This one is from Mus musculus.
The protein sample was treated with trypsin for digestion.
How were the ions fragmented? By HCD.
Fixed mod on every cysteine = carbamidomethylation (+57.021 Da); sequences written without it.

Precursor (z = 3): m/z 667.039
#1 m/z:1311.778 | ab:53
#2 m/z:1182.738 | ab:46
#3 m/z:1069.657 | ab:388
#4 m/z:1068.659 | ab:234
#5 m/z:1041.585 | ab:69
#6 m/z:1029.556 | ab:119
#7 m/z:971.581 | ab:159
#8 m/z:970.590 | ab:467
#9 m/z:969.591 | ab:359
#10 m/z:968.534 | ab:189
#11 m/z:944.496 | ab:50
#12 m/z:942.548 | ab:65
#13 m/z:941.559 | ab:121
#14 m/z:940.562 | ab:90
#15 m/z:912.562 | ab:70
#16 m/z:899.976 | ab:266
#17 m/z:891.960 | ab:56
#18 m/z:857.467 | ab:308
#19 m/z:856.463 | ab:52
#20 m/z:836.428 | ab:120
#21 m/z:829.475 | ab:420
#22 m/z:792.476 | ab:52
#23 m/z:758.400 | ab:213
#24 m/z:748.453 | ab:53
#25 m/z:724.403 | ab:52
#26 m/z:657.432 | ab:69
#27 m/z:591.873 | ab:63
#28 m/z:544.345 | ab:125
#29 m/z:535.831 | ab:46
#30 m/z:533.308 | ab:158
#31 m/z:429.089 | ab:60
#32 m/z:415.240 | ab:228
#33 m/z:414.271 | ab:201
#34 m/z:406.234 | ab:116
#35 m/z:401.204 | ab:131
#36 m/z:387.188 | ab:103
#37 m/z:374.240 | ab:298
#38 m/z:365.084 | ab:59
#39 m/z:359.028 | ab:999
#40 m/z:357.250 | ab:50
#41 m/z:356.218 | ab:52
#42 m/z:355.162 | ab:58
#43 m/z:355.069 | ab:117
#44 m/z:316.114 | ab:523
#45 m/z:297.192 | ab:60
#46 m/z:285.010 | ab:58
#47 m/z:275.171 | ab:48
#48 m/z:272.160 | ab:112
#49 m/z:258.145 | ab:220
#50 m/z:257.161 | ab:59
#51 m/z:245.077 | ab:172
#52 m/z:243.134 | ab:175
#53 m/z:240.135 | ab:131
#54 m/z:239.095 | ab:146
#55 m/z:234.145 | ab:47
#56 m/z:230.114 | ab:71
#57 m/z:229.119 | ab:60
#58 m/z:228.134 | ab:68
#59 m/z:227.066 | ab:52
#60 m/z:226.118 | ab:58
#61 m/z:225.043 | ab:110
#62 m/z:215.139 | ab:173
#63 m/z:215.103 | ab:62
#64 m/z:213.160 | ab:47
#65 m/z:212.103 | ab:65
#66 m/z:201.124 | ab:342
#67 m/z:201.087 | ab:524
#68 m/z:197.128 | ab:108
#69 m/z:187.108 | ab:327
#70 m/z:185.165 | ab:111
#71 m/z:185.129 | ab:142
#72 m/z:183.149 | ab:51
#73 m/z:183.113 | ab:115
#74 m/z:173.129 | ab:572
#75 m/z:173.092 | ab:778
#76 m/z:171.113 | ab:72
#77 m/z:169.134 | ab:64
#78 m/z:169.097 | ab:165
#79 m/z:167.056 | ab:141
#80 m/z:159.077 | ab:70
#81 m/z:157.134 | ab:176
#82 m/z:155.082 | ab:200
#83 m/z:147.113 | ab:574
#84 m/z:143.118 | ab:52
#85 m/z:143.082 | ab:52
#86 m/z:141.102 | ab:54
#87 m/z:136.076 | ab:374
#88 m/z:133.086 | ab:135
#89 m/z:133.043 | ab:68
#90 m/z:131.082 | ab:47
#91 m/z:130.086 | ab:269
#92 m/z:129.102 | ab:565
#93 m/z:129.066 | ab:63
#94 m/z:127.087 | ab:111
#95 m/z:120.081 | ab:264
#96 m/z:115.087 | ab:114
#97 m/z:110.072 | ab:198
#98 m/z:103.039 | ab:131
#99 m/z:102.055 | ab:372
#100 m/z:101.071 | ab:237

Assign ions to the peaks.
ion	m/z
y1 +K	147.11
y2 +Q	275.17
y3 +V	374.24
y5 +GI	544.35
y6 +L	657.43
y8 +GD	829.48
y8++	415.24
y10 +AE	1029.56
b2 +AG	129.07
b3 +T	230.11
b7	758.40
b8 +V	857.47
b10 +IA	1041.59
y1-H2O	129.10
y1-NH3	130.09
y2-H2O	257.16
y2-NH3	258.15
y8-H2O++	406.23
b3-H2O	212.10
a2	101.07
internal GTI	272.16
imm(E)	102.06
imm(C(cam))	133.04

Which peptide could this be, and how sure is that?
AGTIVRCVIAEGDLGIVQK
P(correct): 0.99
Alternative assignments: n/a

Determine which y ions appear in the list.
y1, y2, y3, y5, y6, y8 and y10.